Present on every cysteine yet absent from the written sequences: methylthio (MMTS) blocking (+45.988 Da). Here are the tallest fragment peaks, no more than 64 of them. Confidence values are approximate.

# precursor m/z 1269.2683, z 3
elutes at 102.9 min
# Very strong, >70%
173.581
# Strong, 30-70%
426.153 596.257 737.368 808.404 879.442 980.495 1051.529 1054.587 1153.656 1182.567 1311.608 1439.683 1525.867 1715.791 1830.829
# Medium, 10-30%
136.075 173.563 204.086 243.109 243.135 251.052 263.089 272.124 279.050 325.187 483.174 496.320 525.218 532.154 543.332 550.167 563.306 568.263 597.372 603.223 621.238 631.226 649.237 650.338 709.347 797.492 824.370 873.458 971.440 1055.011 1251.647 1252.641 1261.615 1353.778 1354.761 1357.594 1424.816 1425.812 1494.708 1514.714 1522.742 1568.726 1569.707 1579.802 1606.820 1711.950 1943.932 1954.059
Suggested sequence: ECVDGVLGGNDYNENNINQWTASIVEQSITHLVK, probability 90%
PTMs: only the fixed ones; Elemental formula: C162H253N45O57S2; Mass error: +2.8 ppm; Matched intensity: 30%; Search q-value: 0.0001; Protein: Dynein light chain Tctex-type 3 (Dynlt3, P56387); Protein positions: 24-57; Taxon: Mus musculus; Observed mass: 3804.783 Da; Order not fixed by the main ion series: E1-C2, V3-G5, G8-I17, N18-Q19, S23-I24, E26-Q27, S28-I29, H31-K34
Peak identities:
y9: 1054.587
y10: 1153.656
y14: 1525.867
y12: 1353.778
b5-H2O: 532.154
int(VDG): 272.124
y13+i: 1425.812
b5: 550.167
imm. Y: 136.075
b6: 649.237
y27^2: 1522.742
y5: 597.372
a6: 621.238
y13: 1424.816
b2: 279.050
y7: 797.492
y4: 496.320
b6-H2O: 631.226
y17: 1954.059
y15: 1711.950
a2: 251.052
Apparently also in the isolation window: LCYVALDFEQEMATAASSSSLEK (2+, m/z 1270.07): b2 263.089, b3 426.153, y5 563.306, b5 596.257, y6 650.338, b6 709.347, y7 737.368, y8 808.404, b7 824.370, y9 879.442, b8 971.440, y10 980.495, y11 1051.529, y12 1182.567, y13 1311.608, b11 1357.594, y14 1439.683, y15 1568.726, y16 1715.791

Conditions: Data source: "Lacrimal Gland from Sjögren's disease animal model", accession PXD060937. Sampled organism(s): Mus musculus. Experimental condition: material: lacrimal gland; strain: NOR/LtJ (NOD-derived); health: Sjögren's disease model (dry eye); time: 38 weeks of age; extract: urea lysate, S-Trap tryptic digest. Proteins were digested with trypsin. The instrument was Orbitrap Fusion ETD, and the fragmentation method was HCD.